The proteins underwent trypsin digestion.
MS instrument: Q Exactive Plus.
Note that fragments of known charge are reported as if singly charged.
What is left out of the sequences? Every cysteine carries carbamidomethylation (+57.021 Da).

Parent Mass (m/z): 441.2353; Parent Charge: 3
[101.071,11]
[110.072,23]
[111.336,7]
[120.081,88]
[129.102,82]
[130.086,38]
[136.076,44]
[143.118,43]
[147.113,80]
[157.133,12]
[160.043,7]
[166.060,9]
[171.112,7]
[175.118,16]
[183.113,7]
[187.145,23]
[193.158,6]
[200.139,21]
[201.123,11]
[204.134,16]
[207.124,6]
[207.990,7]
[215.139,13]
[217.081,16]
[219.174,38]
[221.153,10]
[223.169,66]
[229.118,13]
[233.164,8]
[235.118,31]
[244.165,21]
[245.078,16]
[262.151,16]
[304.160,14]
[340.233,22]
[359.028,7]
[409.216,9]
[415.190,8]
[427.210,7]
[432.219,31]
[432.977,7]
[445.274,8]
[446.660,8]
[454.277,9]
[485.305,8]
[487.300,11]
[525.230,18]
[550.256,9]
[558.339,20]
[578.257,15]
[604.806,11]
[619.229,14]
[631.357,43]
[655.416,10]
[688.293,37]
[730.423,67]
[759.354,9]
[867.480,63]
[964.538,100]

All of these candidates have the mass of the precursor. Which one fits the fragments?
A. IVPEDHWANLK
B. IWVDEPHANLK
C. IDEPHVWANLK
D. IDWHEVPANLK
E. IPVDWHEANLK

(C)
How many b and y ions match? 4 for A, 3 for B, 8 for C, 5 for D and 3 for E.

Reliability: 0.99
Interpreted peaks: 964.54 y8, 129.10 y1-H2O, 147.11 y1, 730.42 y6, 867.48 y7, 631.36 y5, 130.09 y1-NH3, 110.07 immonium H, 229.12 b2, 201.12 a2, 604.81 y10++, 445.27 y4